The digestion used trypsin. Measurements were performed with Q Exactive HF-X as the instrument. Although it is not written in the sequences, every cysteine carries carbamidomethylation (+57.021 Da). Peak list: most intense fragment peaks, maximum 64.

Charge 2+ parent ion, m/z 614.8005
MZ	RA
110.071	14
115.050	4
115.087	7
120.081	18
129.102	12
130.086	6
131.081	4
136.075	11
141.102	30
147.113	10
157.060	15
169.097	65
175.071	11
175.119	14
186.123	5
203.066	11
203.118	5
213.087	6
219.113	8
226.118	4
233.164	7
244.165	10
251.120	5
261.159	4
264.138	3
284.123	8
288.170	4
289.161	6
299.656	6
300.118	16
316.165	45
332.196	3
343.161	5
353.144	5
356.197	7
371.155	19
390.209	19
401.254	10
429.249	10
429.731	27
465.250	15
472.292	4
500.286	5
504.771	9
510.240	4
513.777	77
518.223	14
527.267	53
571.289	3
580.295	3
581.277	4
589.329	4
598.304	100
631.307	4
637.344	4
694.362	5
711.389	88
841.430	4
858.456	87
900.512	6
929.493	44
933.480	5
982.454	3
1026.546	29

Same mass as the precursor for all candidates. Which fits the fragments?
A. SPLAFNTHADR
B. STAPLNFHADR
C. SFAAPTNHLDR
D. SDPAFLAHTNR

SDPAFLAHTNR, option D.

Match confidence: 90%
Fragment annotation: H immonium 110.071; F immonium 120.081; internal-PA-CO 141.102; internal-PA 169.097; a2 175.071; y1 175.119; b2 203.066; internal-DP 213.087; internal-AF 219.113; internal-FL-CO 233.164; internal-FL 261.159; internal-DPA 284.123; y2 289.161; y5++ 299.656; b3 300.118; internal-PAF 316.165; internal-AFL 332.196; a4 343.161; b4-H2O 353.144; y6++ 356.197; b4 371.155; y3 390.209; internal-PAFL 429.249; y7++ 429.731; y8++ 465.250; internal-PAFLA 500.286; y9-H2O++ 504.771; y4-NH3 510.240; y9++ 513.777; b5 518.223; y4 527.267; y10++ 571.289; y5-H2O 580.295; y5-NH3 581.277; y5 598.304; b6 631.307; internal-PAFLAH 637.344; y6-NH3 694.362; y6 711.389; y7-NH3 841.430; y7 858.456; y8 929.493; y9 1026.546